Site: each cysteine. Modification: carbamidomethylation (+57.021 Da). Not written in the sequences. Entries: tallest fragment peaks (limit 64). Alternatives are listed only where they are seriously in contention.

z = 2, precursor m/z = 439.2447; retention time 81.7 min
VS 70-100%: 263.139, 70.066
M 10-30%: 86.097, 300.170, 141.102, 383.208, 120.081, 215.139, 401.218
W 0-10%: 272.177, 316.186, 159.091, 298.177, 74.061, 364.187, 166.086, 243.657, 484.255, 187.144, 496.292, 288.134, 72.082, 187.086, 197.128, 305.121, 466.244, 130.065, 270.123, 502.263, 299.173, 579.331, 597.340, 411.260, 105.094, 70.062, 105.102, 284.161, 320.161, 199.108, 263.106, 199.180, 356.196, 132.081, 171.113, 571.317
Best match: LWTITPF (98%)
Calculated mass: 876.4745 Da | Mass error: +0.3 ppm | Matched intensity: 85% | From protein: Actin-interacting protein 1 (PSYICH_LOCUS10029, A0A9P0GHV1) | Protein's organism: Psylliodes chrysocephalus | Precursor neutral mass: 876.475 Da
Peaks accounted for:
166.086 → y1
263.139 → y2
364.187 → y3
300.170 → b2
401.218 → b3
383.208 → b3-H2O
496.292 → b4-H2O
597.340 → b5-H2O
272.177 → a2
171.113 → TP-CO internal
187.144 → TI-CO internal
197.128 → TI-H2O internal
199.108 → TP internal
215.139 → TI internal
270.123 → WT-H2O internal
288.134 → WT internal
298.177 → TIT-H2O internal
316.186 → TIT internal
502.263 → WTIT internal
70.066 → imm. P
74.061 → imm. T
86.097 → imm. L/I
120.081 → imm. F
159.091 → imm. W

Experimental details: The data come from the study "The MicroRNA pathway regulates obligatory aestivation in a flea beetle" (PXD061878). The sample was prepared from Psylliodes chrysocephalus. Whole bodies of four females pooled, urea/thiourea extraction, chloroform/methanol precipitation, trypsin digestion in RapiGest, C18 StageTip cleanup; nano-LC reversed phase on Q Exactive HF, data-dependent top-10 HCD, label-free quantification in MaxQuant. For digestion, trypsin was used. MS/MS fragmentation: HCD.